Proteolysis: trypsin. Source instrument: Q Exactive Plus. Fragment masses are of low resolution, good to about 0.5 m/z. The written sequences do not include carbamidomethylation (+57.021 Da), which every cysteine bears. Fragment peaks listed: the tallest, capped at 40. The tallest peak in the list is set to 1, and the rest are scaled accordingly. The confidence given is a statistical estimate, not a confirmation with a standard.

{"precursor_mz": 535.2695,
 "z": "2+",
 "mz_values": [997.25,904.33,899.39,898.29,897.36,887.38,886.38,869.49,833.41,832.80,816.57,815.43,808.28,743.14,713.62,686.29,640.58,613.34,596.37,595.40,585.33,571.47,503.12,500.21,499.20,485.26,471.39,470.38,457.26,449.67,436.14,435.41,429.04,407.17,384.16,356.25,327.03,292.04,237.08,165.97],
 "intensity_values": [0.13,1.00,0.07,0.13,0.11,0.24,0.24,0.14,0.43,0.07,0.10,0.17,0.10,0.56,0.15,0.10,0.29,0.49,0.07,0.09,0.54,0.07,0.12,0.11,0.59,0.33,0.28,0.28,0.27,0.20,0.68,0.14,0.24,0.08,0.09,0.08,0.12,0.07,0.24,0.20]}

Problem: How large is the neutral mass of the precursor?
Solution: Taking the proton mass 1.00728 off the m/z and then multiplying by 2 gives 1068.524 Da.

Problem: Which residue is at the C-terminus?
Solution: F = phenylalanine.

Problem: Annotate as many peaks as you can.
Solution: 165.97 -> y1 +F | 237.08 -> y2 +A | 457.26 -> y4 +GY | 585.33 -> y5 +Q | 686.29 -> y6 +T | 743.14 -> y7 +G | 327.03 -> b3 +VNI | 384.16 -> b4 +G | 485.26 -> b5 +T | 613.34 -> b6 +Q | 833.41 -> b8 +GY | 904.33 -> b9 +A | 595.40 -> b6-H2O | 815.43 -> b8-H2O | 886.38 -> b9-H2O | 356.25 -> a4 | 816.57 -> b8-H2O iso1

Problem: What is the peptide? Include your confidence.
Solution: VNIGTQGYAF, 99%

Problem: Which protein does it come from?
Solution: Methyl-accepting chemotaxis protein McpA (mcpA, P39214), residues 195 to 204.

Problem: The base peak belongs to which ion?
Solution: Ion: b9. m/z: 904.33. Corresponds to the first 9 residues (VNIGTQGYA), charge 1+.

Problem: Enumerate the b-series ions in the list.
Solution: b3, b4, b5, b6, b8 and b9.

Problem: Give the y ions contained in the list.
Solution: y1, y2, y4, y5, y6 and y7.